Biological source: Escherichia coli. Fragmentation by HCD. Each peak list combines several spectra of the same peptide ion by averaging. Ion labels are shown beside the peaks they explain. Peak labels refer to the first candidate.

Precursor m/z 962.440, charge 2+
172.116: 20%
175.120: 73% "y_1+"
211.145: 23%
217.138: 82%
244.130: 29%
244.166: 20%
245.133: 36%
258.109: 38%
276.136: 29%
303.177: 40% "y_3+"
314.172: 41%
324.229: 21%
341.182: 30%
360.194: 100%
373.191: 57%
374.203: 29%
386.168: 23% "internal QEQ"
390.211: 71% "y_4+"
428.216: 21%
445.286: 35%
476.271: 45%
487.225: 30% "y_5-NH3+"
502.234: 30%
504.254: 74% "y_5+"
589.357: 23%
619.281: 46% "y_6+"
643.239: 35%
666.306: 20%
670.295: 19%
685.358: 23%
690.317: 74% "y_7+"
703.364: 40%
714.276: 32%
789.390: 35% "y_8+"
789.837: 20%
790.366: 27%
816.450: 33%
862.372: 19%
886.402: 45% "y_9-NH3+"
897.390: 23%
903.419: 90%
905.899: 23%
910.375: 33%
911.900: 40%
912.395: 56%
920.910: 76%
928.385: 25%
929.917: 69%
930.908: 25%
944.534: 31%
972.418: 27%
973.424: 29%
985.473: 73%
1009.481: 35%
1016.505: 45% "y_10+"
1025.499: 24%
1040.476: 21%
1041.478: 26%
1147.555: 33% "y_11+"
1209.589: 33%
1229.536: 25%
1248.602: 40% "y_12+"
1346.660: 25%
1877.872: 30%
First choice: (+45.99)-MIQEQTMLNVADNSGAR
Certainty: high
Other candidates: none in contention
Backbone bonds with an ion: 10 of 16
Residues the ladder does not order: M1-Q5, L8-N9, G15-A16